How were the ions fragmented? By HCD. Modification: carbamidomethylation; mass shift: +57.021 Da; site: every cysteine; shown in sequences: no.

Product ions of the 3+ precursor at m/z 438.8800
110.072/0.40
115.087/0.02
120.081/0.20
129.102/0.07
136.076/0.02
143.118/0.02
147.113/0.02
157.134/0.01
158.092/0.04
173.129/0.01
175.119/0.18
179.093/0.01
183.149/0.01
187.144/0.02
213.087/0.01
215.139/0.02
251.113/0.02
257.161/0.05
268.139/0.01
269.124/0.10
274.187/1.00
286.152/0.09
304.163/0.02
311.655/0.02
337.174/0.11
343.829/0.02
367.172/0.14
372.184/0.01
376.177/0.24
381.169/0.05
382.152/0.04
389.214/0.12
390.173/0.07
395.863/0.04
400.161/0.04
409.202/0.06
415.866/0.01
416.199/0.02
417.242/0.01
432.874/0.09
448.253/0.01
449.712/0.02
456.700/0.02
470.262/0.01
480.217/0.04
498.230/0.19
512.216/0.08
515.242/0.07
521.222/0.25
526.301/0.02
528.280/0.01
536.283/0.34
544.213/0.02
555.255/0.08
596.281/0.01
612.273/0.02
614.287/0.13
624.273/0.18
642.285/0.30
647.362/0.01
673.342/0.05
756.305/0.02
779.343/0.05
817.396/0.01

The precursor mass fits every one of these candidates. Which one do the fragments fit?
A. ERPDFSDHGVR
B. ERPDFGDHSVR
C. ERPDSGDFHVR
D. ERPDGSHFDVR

Select D (ERPDGSHFDVR). Number of matched b and y ions: 8 for A, 8 for B, 11 for C and 16 for D.

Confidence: confident
Annotation: {"175.119": "y1", "274.187": "y2", "389.214": "y3", "536.283": "y4", "673.342": "y5", "337.174": "y5(2+)", "817.396": "y7", "409.202": "y7(2+)", "515.242": "y9(2+)", "343.829": "y9(3+)", "395.863": "y10(3+)", "286.152": "b2", "498.230": "b4", "555.255": "b5", "642.285": "b6", "779.343": "b7", "390.173": "b7(2+)", "521.222": "b9(2+)", "158.092": "y1-NH3", "257.161": "y2-NH3", "372.184": "y3-NH3", "268.139": "b2-H2O", "269.124": "b2-NH3", "480.217": "b4-H2O", "624.273": "b6-H2O", "381.169": "b7-H2O(2+)", "512.216": "b9-H2O(2+)", "614.287": "a6", "432.874": "precursor-H2O(3+)", "213.087": "int. PD", "400.161": "int. HFD", "110.072": "imm. H", "120.081": "imm. F"}